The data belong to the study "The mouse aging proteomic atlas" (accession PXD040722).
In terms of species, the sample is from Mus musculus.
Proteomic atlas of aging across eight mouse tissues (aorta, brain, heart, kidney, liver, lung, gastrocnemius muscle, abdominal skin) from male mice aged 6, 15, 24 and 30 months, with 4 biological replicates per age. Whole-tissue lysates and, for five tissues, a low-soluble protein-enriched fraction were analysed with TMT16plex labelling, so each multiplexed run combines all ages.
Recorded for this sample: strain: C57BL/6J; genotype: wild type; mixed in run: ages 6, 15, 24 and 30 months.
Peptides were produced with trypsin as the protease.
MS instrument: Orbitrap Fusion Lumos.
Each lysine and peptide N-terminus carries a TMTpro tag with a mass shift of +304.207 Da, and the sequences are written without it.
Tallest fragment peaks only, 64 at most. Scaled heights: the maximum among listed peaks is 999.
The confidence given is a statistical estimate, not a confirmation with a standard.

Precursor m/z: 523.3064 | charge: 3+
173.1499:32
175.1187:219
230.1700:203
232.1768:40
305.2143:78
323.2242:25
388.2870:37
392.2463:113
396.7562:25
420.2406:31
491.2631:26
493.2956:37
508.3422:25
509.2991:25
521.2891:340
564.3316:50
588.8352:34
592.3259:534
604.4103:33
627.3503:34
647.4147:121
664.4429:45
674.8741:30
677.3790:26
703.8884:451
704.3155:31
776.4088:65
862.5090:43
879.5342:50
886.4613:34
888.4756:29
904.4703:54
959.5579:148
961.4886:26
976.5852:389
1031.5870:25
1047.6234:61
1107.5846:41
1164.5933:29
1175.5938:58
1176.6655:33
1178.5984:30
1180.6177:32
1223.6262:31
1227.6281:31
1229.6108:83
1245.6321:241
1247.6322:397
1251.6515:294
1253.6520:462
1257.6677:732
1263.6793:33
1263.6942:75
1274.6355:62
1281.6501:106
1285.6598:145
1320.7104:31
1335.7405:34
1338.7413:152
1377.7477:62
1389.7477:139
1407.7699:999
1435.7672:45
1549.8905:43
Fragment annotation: 175.1187 [y1] | 664.4429 [y3] | 396.7562 [y4 2+] | 879.5342 [y5] | 976.5852 [y6] | 1047.6234 [y7] | 1176.6655 [y8] | 588.8352 [y8 2+] | 392.2463 [b1] | 521.2891 [b2] | 592.3259 [b3] | 776.4088 [b5] | 904.4703 [b6] | 961.4886 [b7] | 647.4147 [y3-NH3] | 862.5090 [y5-NH3] | 959.5579 [y6-NH3] | 886.4613 [b6-H2O] | 493.2956 [a2] | 564.3316 [a3] | 305.2143 [whole tag]
Proposed peptide: SEAPSQGKR
Match probability: 0.99
Modifications: only the fixed ones
Molecular formula: C54[13C]14H116N16[15N]4O21
Monoisotopic mass: 1566.8975 Da
Mass error: -0.1 ppm
Intensity explained: 31%
Cleavages seen: 8 of 8
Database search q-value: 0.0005
Measured neutral mass: 1566.897 Da
Specificity: one end was not made by the enzyme
Order not fixed by the main ion series: none